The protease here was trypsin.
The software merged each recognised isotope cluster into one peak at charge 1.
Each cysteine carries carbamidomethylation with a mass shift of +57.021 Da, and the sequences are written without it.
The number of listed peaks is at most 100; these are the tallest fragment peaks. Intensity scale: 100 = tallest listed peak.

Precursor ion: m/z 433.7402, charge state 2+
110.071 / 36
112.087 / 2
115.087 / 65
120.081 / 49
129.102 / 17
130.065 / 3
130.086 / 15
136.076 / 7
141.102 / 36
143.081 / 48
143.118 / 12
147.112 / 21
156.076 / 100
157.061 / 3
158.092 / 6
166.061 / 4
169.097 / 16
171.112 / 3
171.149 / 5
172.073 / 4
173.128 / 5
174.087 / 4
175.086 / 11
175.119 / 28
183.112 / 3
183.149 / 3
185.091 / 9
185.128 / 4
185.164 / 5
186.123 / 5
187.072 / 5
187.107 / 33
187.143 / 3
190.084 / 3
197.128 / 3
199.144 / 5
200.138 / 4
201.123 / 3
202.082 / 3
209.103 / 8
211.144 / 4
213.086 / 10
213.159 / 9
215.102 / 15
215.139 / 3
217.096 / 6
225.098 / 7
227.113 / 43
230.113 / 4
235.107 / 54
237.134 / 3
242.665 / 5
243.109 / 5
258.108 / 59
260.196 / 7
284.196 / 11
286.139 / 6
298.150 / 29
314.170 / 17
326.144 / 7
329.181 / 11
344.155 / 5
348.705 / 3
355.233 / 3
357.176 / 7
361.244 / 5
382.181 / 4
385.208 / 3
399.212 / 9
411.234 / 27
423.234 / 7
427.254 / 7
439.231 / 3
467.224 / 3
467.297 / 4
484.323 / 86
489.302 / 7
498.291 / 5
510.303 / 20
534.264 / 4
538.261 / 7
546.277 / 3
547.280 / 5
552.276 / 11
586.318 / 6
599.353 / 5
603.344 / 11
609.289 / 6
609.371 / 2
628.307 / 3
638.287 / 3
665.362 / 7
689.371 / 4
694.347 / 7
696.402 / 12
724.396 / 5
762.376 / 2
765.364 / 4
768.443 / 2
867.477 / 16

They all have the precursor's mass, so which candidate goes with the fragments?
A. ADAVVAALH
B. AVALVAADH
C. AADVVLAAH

C, AADVVLAAH.

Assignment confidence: 99%
Fragment matches: 110.071 (H immonium), 115.087 (a2), 143.081 (b2), 156.076 (y1), 209.103 (y2-H2O), 227.113 (y2), 230.113 (a3), 258.108 (b3), 284.196 (int. VLA), 286.139 (int. ADV), 298.150 (y3), 314.170 (int. DVV), 329.181 (a4), 355.233 (int. VLAA), 357.176 (b4), 385.208 (int. ADVV), 411.234 (y4), 427.254 (int. DVVL), 510.303 (y5), 609.371 (y6), 724.396 (y7)